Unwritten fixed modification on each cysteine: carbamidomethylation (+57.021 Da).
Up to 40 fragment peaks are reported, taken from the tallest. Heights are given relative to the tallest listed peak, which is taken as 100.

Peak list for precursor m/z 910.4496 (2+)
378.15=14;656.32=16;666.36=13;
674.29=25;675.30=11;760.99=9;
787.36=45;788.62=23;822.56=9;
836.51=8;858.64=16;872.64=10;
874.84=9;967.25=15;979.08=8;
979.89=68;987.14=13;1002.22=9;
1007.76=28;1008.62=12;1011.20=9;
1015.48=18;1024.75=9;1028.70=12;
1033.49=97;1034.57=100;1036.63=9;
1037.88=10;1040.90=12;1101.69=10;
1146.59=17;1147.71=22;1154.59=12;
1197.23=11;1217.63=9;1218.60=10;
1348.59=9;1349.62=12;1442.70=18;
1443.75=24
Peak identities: y3 378.15, y5 666.36, y7 822.56, y9 1033.49, y10 1146.59, y11 1217.63, y12 1348.59, b6 674.29, b7 787.36, b11 1154.59, b13 1442.70, y9-H2O 1015.48, b6-H2O 656.32, b6 M+1 675.30
Candidate: DAWVMALPNGVCKPYV
Match probability: 90%
Calculated mass: 1818.8797 Da
Precursor mass error: +2.7 ppm
Explained intensity: 40%
Bond coverage: 7 of 15
Protein: Protein arg11, mitochondrial (arg11, P31318)
Neutral mass: 1818.885 Da

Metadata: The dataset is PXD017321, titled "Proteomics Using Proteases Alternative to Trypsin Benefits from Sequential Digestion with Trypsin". The biological material was derived from Schizosaccharomyces pombe OY26. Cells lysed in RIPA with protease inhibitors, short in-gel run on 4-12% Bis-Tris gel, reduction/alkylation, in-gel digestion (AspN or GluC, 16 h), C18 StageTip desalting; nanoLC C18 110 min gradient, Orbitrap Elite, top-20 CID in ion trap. Experimental condition: strain: oy26; material: whole cell lysate; extract: in-gel digest with AspN. Proteins were digested with Asp-N. Instrument and fragmentation method: LTQ Orbitrap Elite, CID. Low-resolution MS/MS; allow 0.5 m/z on fragment masses.